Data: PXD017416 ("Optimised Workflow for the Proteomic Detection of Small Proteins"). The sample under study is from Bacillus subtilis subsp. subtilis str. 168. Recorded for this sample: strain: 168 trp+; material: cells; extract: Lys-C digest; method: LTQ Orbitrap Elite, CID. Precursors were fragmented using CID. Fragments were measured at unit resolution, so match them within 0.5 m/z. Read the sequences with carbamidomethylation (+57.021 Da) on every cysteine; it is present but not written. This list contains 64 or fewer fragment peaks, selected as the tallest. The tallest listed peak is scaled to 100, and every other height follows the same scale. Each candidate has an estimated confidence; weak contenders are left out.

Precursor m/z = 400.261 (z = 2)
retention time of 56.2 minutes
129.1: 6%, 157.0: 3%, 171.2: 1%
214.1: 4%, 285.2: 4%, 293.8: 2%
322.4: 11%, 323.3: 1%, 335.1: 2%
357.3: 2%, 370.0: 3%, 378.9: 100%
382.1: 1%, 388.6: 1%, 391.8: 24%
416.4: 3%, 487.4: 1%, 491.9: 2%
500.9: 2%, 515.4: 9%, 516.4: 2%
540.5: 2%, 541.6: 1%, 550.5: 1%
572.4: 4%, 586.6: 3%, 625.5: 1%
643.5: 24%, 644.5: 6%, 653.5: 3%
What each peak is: 157.0 -> b1 | 214.1 -> b2 | 285.2 -> b3 | 322.4 -> y6^2+ | 416.4 -> y3 | 515.4 -> y4 | 516.4 -> y4 iso1 | 586.6 -> y5 | 643.5 -> y6 | 644.5 -> y6 iso1 | 653.5 -> b6
Peptide call: [+43.0058]-IGAVRLK
Certainty: favoured
Measured neutral mass: 798.507 Da